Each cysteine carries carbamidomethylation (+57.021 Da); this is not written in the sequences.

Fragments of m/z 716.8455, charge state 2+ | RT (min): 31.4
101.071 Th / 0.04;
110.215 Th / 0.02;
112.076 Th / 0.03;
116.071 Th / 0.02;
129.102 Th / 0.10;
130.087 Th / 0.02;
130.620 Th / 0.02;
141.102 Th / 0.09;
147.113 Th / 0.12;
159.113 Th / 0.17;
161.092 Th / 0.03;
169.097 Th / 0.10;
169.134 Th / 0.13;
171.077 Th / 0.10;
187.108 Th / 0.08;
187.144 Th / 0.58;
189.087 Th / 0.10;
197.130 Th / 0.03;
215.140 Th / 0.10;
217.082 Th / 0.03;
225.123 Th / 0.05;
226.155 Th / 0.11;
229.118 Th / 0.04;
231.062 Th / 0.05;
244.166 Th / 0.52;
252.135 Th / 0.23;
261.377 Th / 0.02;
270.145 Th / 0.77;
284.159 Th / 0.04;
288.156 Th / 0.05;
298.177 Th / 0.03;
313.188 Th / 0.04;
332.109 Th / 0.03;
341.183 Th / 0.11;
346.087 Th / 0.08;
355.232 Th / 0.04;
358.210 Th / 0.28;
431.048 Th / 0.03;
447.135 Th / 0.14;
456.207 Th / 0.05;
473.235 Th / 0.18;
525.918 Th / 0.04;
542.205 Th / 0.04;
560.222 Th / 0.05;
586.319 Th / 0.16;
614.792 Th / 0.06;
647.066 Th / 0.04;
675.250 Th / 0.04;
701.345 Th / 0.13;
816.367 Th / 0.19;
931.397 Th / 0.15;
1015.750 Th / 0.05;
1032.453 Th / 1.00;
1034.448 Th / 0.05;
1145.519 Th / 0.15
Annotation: 1032.453 = y9 | 270.145 = b3-H2O | 187.144 = internal TI-CO | 244.166 = y2 | 358.210 = y3 | 816.367 = y7 | 473.235 = y4 | 159.113 = a2 | 586.319 = y5 | 1145.519 = y10 | 931.397 = y8 | 447.135 = internal TDDD | 701.345 = y6 | 147.113 = y1 | 341.183 = y3-NH3 | 226.155 = y2-H2O | 171.077 = internal ST-H2O | 189.087 = internal ST | 169.097 = b2-H2O | 129.102 = y1-H2O | 215.140 = internal TI | 346.087 = internal DDD | 187.108 = b2 | 614.792 = y11-H2O(2+) | 456.207 = y4-NH3 | 288.156 = b3 | 231.062 = internal DD | 229.118 = internal DI | 332.109 = internal TDD | 161.092 = internal ST-CO | 217.082 = internal TD | 197.130 = internal TI-H2O | 130.087 = y1-NH3
Putative IDs: {"VSTITDDDIDNPK": "confident"}
Modifications: none | Molecular formula: C59H97N15O26 | Precursor error: +2.5 ppm | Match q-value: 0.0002

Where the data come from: Recorded for this sample: organism: Treponema pedis; material: cell pellet. The proteins were cleaved with trypsin. The instrument was Q Exactive.